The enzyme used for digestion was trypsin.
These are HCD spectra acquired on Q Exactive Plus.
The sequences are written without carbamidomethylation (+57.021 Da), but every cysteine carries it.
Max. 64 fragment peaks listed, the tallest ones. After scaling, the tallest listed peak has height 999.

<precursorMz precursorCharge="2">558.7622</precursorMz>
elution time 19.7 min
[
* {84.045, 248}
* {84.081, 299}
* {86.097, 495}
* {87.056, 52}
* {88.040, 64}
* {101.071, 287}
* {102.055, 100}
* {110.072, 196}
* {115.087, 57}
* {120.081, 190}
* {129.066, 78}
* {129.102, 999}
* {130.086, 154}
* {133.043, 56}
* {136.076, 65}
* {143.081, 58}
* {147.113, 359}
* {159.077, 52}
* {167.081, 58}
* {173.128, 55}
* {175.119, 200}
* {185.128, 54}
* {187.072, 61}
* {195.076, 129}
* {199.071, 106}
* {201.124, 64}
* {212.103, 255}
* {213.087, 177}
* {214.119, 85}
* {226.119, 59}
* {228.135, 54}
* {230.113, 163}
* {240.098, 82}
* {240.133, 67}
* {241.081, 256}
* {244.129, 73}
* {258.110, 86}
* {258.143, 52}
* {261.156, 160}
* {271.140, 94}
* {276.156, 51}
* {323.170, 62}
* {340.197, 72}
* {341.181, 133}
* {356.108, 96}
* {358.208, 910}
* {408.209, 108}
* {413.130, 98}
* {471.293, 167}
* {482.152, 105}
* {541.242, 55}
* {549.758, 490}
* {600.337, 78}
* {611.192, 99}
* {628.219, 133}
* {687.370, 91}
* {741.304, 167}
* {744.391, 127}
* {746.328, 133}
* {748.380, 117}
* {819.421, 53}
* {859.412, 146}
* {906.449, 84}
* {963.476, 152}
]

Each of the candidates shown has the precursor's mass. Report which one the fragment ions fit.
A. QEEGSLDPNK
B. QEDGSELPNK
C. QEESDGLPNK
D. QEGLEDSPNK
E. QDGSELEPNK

B
b and y ions that find a matching peak: 5 for A, 9 for B, 6 for C, 5 for D and 4 for E.

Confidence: confident, 99%
Peak assignments:
m/z 84.045: immonium E-H2O
m/z 84.081: immonium K-NH3
m/z 86.097: immonium L/I
m/z 87.056: immonium N
m/z 88.040: immonium D
m/z 101.071: a(1)
m/z 102.055: immonium E
m/z 129.102: y(1)-H2O
m/z 130.086: y(1)-NH3
m/z 147.113: y(1)
m/z 212.103: PN internal
m/z 230.113: a(2)
m/z 240.098: b(2)-H2O
m/z 241.081: b(2)-NH3
m/z 244.129: y(2)-NH3
m/z 258.110: b(2)
m/z 261.156: y(2)
m/z 340.197: y(3)-H2O
m/z 341.181: y(3)-NH3
m/z 356.108: b(3)-NH3
m/z 358.208: y(3)
m/z 413.130: b(4)-NH3
m/z 471.293: y(4)
m/z 549.758: precursor-H2O++
m/z 600.337: y(5)
m/z 628.219: b(6)-H2O
m/z 687.370: y(6)
m/z 741.304: b(7)-H2O
m/z 744.391: y(7)
m/z 859.412: y(8)